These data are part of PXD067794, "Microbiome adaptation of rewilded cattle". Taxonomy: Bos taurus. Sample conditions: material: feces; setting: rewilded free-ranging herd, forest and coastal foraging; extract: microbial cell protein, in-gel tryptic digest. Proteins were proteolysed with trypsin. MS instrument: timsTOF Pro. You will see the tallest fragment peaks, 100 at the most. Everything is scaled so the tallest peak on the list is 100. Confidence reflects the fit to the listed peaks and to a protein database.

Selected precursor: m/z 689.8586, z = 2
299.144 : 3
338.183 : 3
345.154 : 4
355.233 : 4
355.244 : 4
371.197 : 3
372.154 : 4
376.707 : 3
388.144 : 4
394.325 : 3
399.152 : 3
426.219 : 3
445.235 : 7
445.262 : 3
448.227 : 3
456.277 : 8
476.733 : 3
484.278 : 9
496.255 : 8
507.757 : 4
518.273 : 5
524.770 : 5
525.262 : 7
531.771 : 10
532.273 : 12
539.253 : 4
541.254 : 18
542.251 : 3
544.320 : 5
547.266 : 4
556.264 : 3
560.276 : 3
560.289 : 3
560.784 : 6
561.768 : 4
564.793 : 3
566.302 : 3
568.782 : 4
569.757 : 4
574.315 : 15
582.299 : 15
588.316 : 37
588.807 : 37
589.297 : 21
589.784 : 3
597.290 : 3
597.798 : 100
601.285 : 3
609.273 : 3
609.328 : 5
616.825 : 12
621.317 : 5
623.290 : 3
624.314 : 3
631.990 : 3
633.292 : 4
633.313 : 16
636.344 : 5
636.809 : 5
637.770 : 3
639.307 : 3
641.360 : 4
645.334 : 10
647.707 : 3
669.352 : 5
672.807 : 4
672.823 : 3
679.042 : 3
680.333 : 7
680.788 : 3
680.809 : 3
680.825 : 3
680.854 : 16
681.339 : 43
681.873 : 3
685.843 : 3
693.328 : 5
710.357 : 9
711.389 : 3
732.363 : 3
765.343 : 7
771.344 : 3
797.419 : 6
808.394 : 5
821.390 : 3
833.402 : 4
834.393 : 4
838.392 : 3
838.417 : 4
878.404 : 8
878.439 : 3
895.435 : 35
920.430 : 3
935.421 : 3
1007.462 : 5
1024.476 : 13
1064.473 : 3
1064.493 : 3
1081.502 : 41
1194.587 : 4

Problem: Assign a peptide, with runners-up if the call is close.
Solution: LAIGEGQQHQLGGA
Confidence in the match: 0.99

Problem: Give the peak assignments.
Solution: 355.233 b4 | 372.154 GEGQ internal | 445.235 y5 | 448.227 y9++ | 484.278 b5 | 531.771 b10++ | 532.273 b10++ isotope | 541.254 y11++ | 582.299 y6 | 588.316 b11++ | 597.798 y12++ | 616.825 b12++ | 624.314 y13-H2O++ | 633.313 y13++ | 636.809 b13-NH3++ | 641.360 a7 | 645.334 b13++ | 669.352 b7 | 680.854 precursor-H2O++ | 681.339 precursor-NH3++ | 693.328 y7-NH3 | 710.357 y7 | 797.419 b8 | 821.390 y8-NH3 | 838.417 y8 | 878.404 y9-NH3 | 895.435 y9 | 1007.462 y10-NH3 | 1024.476 y10 | 1064.473 y11-NH3 | 1081.502 y11 | 1194.587 y12

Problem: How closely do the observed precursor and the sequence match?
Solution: theoretical_mz=689.8573; error=+1.9 ppm.